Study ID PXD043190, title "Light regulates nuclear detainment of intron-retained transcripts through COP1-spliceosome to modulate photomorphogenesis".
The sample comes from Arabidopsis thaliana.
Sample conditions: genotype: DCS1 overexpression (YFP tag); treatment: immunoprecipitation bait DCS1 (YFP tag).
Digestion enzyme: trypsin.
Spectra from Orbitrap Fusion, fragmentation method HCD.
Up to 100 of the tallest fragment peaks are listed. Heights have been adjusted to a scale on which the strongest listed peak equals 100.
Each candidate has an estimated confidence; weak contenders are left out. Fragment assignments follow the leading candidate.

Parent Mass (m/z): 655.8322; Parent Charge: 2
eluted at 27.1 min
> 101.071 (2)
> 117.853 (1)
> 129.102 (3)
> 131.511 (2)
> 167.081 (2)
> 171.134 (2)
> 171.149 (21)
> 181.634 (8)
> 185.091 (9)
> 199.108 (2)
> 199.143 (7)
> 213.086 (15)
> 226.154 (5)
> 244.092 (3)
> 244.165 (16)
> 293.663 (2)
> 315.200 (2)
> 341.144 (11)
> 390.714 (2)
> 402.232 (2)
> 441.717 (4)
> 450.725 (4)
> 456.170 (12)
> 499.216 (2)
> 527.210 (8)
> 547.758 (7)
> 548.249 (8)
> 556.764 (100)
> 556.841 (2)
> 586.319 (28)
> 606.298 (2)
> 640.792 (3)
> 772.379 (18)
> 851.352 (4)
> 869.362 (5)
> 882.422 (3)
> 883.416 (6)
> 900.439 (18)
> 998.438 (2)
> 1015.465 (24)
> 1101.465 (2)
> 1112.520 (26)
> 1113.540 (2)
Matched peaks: y(2) +PK at 244.165, y(3) +A at 315.200, y(4) +S at 402.232, y(6) +PS at 586.319, y(6)^2+ at 293.663, y(8) +DA at 772.379, y(9) +Q at 900.439, y(9)^2+ at 450.725, y(10) +D at 1015.465, y(11) +P at 1112.520, y(11)^2+ at 556.764, y(12)^2+ +V at 606.298, b(2) +VV at 199.143, y(1)-H2O at 129.102, y(2)-H2O at 226.154, y(9)-H2O at 882.422, y(9)-NH3 at 883.416, y(9)-H2O^2+ at 441.717, y(10)-NH3 at 998.438, y(11)-H2O^2+ at 547.758, y(11)-NH3^2+ at 548.249, a(2) at 171.149, internal PS-H2O at 167.081, internal PS at 185.091, internal PD at 213.086, internal DQ at 244.092, internal PDQ at 341.144, internal PDQD at 456.170, internal PDQDA at 527.210, immonium Q at 101.071
First choice: VVPDQDAPSSAPK
Assignment confidence: 0.99
Next best: none in contention
Modifications: none
Calculated monoisotopic mass: 1309.6514 Da
Error: -1.2 ppm
Neutral mass: 1309.650 Da
Cleavage: one end was not made by the enzyme